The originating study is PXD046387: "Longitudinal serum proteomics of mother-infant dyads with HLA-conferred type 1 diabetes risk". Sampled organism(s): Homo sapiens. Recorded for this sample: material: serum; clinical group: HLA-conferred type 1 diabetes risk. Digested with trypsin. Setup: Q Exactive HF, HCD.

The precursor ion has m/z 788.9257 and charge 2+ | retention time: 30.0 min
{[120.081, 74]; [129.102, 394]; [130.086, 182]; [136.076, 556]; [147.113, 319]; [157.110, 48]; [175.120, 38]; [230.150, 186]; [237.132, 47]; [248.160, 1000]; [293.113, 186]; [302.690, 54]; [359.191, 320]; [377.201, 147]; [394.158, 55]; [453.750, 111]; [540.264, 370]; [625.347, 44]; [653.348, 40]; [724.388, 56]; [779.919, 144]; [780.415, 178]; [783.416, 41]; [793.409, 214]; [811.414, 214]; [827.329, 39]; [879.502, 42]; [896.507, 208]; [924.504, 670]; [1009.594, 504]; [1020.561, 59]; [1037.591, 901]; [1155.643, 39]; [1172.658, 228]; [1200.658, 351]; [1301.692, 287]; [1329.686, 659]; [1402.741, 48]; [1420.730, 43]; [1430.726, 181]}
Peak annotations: 129.102 = y1-H2O, 130.086 = y1-NH3, 136.076 = Imm-Y, 147.113 = y1, 230.150 = y2-H2O, 237.132 = b2-NH3, 248.160 = y2, 293.113 = internal-YE, 359.191 = y3-H2O, 377.201 = y3, 394.158 = internal-YET, 453.750 = b8-H2O++, 540.264 = y4, 653.348 = b5, 724.388 = b6, 779.919 = prec-H2O++, 780.415 = prec-NH3++, 783.416 = a7, 793.409 = b7-H2O, 811.414 = b7, 896.507 = a8, 924.504 = b8, 1009.594 = a9, 1020.561 = b9-NH3, 1037.591 = b9, 1172.658 = a10, 1200.658 = b10, 1301.692 = a11, 1329.686 = b11, 1402.741 = y12-H2O, 1420.730 = y12, 1430.726 = b12
Sequences that fit:
1) RPWNVASLIYETK (secure)
Modified residues: none
Monoisotopic mass: 1575.8409 Da
Backbone bonds with an ion: 9 of 12
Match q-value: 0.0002
Taxon: Homo sapiens
Neutral mass: 1575.837 Da